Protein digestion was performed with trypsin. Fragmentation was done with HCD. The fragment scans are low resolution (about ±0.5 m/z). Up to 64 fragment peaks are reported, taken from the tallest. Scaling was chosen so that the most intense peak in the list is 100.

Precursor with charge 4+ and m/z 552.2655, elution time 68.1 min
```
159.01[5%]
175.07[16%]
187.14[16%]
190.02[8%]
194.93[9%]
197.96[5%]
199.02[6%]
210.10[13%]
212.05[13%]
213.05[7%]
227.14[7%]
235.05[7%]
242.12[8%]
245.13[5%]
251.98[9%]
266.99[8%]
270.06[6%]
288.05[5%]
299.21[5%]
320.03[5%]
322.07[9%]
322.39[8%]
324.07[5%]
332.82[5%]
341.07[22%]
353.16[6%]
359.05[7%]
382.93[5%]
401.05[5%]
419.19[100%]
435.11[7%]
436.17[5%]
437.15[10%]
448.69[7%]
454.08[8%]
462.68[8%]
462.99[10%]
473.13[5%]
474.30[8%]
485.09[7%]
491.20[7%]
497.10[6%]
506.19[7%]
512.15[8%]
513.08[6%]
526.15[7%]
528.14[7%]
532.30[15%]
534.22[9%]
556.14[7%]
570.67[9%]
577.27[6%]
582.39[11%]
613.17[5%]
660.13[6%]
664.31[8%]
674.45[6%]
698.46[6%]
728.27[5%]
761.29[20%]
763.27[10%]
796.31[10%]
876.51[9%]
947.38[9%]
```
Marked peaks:
- 175.07: y1 +R
- 322.07: y2 +F
- 419.19: y3 +P
- 210.10: y3^2
- 532.30: y4 +I
- 761.29: y7 +GGD
- 947.38: y9 +GE
- 474.30: y9^2
- 763.27: y15^2
- 212.05: b2 +NP
- 341.07: b3 +E
- 454.08: b4 +L
- 796.31: b7 +QVD
- 194.93: b2-17
- 437.15: b4-17
- 664.31: b6-17
- 570.67: b11-18^2
Ranked matches:
  NPELQVDFGTGTGEGGDIPFR, very strong, 99%
Molecular formula: C96H144N26O34
Monoisotopic mass: 2205.0338 Da
Share of listed intensity explained: 48%
Bond coverage: 11 of 20
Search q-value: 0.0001
Observed mass: 2205.033 Da
Order not shown by the fragments: N1-P2, Q5-V6, F8-T12, G13-E14, G15-D17